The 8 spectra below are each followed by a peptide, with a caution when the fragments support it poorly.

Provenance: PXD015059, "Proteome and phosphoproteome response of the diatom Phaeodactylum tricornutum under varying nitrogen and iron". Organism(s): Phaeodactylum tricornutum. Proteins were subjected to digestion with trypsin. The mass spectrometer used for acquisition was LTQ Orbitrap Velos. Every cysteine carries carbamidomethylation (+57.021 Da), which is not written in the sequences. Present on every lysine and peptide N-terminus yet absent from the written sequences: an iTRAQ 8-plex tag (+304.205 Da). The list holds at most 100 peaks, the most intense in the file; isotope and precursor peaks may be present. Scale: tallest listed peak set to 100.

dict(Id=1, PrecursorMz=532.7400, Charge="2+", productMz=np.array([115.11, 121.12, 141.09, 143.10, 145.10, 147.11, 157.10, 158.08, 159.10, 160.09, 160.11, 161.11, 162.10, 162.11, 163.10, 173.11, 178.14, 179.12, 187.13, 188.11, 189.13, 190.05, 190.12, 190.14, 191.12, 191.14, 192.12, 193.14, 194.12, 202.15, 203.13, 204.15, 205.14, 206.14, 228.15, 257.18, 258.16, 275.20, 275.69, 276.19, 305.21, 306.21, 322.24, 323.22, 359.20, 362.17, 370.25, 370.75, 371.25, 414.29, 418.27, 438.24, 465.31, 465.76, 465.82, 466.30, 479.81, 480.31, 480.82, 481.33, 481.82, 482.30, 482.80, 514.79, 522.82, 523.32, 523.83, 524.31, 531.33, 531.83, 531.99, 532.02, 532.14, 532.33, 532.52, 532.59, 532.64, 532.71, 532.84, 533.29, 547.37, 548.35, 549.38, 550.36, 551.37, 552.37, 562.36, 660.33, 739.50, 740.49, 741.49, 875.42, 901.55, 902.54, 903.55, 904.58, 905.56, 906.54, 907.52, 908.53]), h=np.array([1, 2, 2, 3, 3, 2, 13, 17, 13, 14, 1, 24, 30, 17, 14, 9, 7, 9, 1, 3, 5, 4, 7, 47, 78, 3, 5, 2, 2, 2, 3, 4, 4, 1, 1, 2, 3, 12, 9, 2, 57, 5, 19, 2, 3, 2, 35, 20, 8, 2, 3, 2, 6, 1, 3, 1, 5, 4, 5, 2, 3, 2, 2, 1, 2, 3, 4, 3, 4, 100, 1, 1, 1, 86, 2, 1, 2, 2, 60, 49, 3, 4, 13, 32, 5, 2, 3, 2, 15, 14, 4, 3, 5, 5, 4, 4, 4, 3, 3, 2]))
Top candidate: no peptide assigned

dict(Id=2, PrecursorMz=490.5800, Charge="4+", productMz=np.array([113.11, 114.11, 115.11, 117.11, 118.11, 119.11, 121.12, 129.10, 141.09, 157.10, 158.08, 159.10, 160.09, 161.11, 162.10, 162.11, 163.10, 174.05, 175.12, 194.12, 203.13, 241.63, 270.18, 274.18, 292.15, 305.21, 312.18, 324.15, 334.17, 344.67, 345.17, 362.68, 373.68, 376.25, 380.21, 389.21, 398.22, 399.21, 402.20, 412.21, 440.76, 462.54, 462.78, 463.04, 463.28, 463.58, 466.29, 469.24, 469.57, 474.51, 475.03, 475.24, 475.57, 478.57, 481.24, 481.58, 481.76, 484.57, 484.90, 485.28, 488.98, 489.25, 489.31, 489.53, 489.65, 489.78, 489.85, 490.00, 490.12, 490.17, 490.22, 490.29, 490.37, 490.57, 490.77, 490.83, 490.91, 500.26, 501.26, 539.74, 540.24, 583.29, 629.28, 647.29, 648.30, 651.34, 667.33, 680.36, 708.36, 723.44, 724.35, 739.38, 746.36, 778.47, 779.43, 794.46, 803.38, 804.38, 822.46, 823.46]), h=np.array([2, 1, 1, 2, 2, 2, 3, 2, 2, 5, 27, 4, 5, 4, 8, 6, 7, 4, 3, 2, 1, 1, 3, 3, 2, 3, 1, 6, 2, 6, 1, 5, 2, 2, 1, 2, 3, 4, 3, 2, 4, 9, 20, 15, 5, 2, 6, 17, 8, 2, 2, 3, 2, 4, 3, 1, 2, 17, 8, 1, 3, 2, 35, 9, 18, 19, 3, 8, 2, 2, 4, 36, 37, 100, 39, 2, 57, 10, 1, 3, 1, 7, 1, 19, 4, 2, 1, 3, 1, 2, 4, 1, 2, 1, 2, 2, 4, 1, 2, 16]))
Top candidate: not identified

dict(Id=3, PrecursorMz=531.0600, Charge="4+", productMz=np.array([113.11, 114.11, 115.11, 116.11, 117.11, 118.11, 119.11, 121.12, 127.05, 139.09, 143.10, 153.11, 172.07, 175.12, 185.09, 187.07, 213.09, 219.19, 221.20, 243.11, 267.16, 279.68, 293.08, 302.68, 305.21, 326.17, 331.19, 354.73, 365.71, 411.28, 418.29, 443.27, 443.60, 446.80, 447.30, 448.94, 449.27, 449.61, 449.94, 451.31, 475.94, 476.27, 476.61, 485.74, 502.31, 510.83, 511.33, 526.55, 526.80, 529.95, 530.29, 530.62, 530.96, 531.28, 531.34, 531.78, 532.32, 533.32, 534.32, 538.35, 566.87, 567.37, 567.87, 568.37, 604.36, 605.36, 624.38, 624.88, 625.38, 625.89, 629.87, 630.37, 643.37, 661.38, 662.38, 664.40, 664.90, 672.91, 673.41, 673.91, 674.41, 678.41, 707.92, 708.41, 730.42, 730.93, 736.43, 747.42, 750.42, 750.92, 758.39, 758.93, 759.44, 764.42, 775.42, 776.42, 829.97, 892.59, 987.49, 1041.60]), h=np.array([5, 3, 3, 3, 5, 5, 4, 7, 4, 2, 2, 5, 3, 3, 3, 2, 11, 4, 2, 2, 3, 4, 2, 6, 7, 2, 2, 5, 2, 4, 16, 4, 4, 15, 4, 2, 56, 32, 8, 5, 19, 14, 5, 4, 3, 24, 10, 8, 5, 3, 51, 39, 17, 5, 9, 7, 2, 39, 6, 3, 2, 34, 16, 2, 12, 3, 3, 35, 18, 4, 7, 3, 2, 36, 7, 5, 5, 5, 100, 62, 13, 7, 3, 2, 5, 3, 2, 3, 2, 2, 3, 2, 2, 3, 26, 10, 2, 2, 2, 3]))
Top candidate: LDAGNPDIQALTKR via the M+1 peak
How sure: probable
Bonds covered: 12 of 13
Order taken from the database: T12-K13
Ions assigned: reporter (113.11) | reporter (114.11) | reporter (115.11) | reporter (116.11) | reporter (117.11) | reporter (118.11) | reporter (119.11) | reporter (121.12) | internal GN (172.07) | y1 (175.12) | internal PD-CO (185.09) | internal DA (187.07) | internal PD (213.09) | internal AGN (243.11) | whole tag (305.21) | internal PDI (326.17) | y3 2+ (354.73) | y4 2+ (411.28) | b1 (418.29) | y5 2+ (446.80) | y5 2+ M+1 (447.30) | y9 3+ (449.27) | y9 3+ M+1 (449.61) | y9 3+ M+2 (449.94) | y6-NH3 2+ (502.31) | y6 2+ (510.83) | y6 2+ M+1 (511.33) | precursor-NH3 4+ (526.55) | precursor-NH3 4+ M+1 (526.80) | b2 (533.32) | b2 M+1 (534.32) | y7 2+ (567.37) | y7 2+ M+1 (567.87) | y7 2+ M+2 (568.37) | b3 (604.36) | b3 M+1 (605.36) | y8 2+ (624.88) | y8 2+ M+1 (625.38) | y8 2+ M+2 (625.89) | b4-H2O (643.37) | b4 (661.38) | b4 M+1 (662.38) | y9-H2O 2+ (664.40) | y9-NH3 2+ (664.90) | y9 2+ (673.41) | y9 2+ M+1 (673.91) | y9 2+ M+2 (674.41) | a5 (747.42) | y11-NH3 2+ (750.42) | y11-NH3 2+ M+1 (750.92) | b5-NH3 (758.39) | y11 2+ (758.93) | y11 2+ M+1 (759.44) | b5 (775.42) | b5 M+1 (776.42) | y5 (892.59) | b7 (987.49)

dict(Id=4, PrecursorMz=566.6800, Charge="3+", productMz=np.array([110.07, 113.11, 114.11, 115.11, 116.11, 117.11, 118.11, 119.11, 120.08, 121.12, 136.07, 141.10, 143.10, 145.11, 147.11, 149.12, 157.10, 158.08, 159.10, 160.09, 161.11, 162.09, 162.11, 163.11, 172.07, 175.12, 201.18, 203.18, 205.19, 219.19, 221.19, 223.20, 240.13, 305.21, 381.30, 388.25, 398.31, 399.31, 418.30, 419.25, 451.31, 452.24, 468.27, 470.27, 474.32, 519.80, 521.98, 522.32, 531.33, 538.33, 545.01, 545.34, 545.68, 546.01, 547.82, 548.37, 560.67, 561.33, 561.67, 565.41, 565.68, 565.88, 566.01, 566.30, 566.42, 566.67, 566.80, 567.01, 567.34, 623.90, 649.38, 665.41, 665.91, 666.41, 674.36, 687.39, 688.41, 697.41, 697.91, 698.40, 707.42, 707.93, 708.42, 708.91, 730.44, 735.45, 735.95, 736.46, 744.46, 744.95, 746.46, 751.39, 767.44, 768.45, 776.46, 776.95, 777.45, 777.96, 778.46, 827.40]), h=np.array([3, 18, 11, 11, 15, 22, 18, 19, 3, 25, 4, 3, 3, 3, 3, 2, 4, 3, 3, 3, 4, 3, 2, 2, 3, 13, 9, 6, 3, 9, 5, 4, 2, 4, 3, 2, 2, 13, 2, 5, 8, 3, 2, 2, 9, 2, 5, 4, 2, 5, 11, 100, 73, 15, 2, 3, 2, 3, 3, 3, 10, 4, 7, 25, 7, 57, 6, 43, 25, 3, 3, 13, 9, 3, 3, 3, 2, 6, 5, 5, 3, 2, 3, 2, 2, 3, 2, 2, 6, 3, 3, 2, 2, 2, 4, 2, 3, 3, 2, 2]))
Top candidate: M[Oxidation]LADKNLIR
How sure: possible
Ions assigned: reporter (113.11) | reporter (114.11) | reporter (115.11) | reporter (116.11) | reporter (117.11) | reporter (118.11) | reporter (119.11) | reporter (121.12) | y1 (175.12) | b1 (452.24) | y5 2+ (474.32) | precursor-CH4SO 3+ (545.34) | precursor-CH4SO 3+ M+1 (545.68) | precursor-CH4SO 3+ M+2 (546.01) | precursor-H2O 3+ (560.67) | precursor 3+ (566.67) | precursor 3+ M+1 (567.01) | precursor 3+ M+2 (567.34) | y8 2+ (623.90) | b6 2+ (649.38) | b4-CH4SO (687.39) | b7-NH3 2+ (697.41) | b7-NH3 2+ M+1 (697.91) | b7-NH3 2+ M+2 (698.40) | b4 (751.39)

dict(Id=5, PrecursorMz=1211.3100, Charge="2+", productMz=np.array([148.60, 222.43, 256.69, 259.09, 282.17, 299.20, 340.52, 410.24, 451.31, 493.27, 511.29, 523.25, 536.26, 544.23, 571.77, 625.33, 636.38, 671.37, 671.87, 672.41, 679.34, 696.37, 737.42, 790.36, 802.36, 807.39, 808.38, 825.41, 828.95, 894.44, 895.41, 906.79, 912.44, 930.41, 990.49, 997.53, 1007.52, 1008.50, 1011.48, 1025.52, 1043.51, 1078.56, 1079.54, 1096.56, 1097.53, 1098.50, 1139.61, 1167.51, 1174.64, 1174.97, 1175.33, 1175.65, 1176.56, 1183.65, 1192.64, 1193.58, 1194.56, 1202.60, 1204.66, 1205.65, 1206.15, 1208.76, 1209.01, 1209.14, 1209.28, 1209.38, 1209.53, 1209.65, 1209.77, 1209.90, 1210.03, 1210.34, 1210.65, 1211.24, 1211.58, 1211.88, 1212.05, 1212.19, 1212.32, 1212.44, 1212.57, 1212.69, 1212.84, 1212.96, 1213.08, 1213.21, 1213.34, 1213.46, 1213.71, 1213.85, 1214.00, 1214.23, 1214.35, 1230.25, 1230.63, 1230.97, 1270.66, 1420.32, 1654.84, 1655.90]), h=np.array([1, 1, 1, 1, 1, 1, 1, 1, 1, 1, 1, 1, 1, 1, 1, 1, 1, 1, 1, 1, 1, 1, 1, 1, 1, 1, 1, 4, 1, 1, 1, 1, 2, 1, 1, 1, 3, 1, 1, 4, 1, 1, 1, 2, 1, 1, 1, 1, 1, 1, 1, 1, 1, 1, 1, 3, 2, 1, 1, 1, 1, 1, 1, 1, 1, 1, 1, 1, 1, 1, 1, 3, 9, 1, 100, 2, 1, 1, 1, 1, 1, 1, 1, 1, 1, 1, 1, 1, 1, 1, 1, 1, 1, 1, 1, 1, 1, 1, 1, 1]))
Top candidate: unknown

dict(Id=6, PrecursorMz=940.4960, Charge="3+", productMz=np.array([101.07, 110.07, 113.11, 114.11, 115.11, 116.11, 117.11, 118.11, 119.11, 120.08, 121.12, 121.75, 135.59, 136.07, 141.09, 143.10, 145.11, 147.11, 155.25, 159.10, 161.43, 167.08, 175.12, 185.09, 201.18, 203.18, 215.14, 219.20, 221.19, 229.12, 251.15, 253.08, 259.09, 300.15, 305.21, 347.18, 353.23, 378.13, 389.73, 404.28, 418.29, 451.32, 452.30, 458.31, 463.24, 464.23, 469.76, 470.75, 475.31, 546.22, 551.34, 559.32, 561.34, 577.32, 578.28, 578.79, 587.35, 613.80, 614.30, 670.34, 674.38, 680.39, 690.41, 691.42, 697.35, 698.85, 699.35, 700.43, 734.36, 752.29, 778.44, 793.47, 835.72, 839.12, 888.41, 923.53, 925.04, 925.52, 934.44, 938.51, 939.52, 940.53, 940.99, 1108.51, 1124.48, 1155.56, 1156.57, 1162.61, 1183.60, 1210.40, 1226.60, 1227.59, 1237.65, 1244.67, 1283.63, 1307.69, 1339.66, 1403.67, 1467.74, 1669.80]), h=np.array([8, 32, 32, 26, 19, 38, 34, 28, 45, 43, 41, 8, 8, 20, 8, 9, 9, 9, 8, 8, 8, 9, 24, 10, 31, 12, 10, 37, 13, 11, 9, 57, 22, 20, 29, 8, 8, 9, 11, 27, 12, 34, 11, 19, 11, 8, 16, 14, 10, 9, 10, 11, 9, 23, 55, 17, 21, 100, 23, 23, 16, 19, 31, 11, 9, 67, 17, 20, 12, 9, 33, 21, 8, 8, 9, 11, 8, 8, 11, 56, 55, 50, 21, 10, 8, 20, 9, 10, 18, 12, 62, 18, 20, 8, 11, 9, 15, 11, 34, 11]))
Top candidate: unknown

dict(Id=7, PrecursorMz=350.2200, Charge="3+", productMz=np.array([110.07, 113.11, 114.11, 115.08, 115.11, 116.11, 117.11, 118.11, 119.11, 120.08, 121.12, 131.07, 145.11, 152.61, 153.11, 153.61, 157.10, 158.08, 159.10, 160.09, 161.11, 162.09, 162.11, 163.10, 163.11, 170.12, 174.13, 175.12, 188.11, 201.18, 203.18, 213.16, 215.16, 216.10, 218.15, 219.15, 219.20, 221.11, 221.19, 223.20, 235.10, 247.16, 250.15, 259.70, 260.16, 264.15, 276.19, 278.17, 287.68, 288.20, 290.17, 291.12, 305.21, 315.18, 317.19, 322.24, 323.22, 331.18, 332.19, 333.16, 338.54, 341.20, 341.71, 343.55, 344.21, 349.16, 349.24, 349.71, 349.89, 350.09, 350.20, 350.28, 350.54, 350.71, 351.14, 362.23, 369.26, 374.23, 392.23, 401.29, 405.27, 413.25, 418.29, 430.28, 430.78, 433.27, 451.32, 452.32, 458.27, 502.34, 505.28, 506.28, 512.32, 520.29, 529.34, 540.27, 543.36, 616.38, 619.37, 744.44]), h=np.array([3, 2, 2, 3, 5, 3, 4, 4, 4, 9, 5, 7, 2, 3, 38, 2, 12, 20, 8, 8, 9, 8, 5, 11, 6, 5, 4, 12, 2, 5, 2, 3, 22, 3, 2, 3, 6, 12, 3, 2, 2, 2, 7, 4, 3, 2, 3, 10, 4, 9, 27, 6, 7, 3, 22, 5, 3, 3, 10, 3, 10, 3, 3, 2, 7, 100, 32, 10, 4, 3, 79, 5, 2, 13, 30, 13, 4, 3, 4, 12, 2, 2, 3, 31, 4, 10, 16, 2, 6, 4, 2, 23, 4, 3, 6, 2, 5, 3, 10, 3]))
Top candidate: GASQLLR
How sure: probable
Next best: SNILAAR (unlikely)
Different peptides fit this precursor.
Bonds covered: 6 of 6
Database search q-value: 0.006
Order taken from the database: none
Ions assigned (best match): reporter (113.11) | reporter (114.11) | reporter (115.11) | reporter (116.11) | reporter (117.11) | reporter (118.11) | reporter (119.11) | reporter (121.12) | y1 (175.12) | y2 (288.20) | y6 2+ (344.21) | b1 (362.23) | y3 (401.29) | a2 (405.27) | b2 (433.27) | y4-NH3 (512.32) | b3 (520.29) | y4 (529.34) | y5 (616.38)

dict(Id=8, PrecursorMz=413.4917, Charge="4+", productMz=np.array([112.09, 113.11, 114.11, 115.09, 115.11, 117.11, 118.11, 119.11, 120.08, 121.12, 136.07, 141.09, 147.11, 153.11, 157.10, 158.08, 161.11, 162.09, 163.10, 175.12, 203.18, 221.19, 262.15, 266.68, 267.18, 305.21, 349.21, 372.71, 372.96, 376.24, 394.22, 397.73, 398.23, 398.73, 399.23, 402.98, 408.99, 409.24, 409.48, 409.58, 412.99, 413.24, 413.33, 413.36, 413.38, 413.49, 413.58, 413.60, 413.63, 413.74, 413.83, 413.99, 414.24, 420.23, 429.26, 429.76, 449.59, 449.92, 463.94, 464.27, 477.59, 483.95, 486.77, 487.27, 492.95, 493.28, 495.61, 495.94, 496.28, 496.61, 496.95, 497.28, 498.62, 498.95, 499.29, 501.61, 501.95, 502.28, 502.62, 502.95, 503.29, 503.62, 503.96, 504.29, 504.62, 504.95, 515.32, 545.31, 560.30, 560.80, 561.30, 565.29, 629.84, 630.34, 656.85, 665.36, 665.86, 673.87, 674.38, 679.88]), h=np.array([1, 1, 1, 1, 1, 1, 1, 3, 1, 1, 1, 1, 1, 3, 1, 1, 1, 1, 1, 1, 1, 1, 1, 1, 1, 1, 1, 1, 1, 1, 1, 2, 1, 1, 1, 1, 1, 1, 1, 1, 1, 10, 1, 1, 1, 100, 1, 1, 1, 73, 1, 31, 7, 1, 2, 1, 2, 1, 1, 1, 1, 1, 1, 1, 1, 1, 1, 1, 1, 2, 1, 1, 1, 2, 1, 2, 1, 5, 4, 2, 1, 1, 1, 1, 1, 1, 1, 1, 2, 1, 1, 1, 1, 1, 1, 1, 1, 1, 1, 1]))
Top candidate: ARFDKYSR
How sure: probable
Bonds covered: 7 of 7
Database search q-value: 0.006
Order taken from the database: none
Ions assigned: imm(R-NH3) (112.09) | reporter (113.11) | reporter (114.11) | reporter (115.11) | reporter (117.11) | reporter (118.11) | reporter (119.11) | reporter (121.12) | imm(Y) (136.07) | y1 (175.12) | y2 (262.15) | b2 2+ (266.68) | b2 2+ M+1 (267.18) | b1 (376.24) | b4 2+ (397.73) | b4 2+ M+1 (398.23) | precursor-H2O 4+ (408.99) | precursor-NH3 4+ (409.24) | precursor-NH3 4+ M+1 (409.48) | b5 3+ (409.58) | precursor 4+ (413.49) | y4 2+ (429.26) | y4 2+ M+1 (429.76) | b6 3+ (463.94) | b6 3+ M+1 (464.27) | y5 2+ (486.77) | y5 2+ M+1 (487.27) | b7 3+ (492.95) | b7 3+ M+1 (493.28) | b2-NH3 (515.32) | y6 2+ (560.30) | y6 2+ M+1 (560.80) | y6 2+ M+2 (561.30) | y7-NH3 2+ (629.84) | y7-NH3 2+ M+1 (630.34)